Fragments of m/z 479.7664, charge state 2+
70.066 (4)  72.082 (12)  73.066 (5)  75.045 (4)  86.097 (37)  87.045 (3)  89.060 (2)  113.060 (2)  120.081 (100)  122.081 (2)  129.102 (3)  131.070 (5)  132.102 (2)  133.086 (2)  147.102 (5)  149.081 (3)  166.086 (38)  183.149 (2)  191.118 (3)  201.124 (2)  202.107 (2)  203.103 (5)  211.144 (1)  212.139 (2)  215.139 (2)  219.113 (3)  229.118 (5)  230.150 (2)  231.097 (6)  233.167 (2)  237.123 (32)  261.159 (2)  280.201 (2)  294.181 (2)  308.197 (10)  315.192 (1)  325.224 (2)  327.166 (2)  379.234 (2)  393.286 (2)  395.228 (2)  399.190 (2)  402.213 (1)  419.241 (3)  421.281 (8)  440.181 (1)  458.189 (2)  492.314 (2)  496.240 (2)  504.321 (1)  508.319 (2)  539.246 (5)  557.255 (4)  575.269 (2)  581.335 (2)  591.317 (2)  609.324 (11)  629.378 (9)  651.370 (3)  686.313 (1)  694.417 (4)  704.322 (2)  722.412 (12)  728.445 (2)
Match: TEAPPIIFA
Probability: 99%
Could also be: n/a
Formula: C46H71N9O13; Mass error: +1.2 ppm; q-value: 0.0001; Protein match: Cytochrome c oxidase subunit 7A2-like, mitochondrial (COX7A2L, O14548); Taxon: Homo sapiens
Fragment matches:
imm F: 120.081
imm L/I: 86.097
y2: 237.123
b7: 722.412
b6: 609.324
int(PPI): 308.197
int(PPII): 421.281
b2: 231.097
a2: 203.103
a7: 694.417
imm P: 70.066
y2-H2O: 219.113
b5: 496.240
int(IF-CO): 233.167
b6-H2O: 591.317
int(APPI): 379.234
int(IF): 261.159
int(PI-CO): 183.149
b4: 399.190
int(PI): 211.144

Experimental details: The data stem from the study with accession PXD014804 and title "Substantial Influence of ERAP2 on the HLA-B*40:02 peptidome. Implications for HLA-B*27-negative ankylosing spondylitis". Taxonomy: Homo sapiens. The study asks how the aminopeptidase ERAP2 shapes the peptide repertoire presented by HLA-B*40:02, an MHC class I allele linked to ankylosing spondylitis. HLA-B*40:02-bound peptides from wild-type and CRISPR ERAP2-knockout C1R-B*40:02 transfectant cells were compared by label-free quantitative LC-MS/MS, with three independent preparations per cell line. Sample details: strain: HMy2.C1R transfected with HLA-B*40:02; material: B lymphoblastoid cells; extract: HLA class I-bound peptides (W6/32 immunoaffinity, acid elution). Sample preparation did not include digestion with a protease. Instrument used: Q Exactive. Fragmentation used: HCD.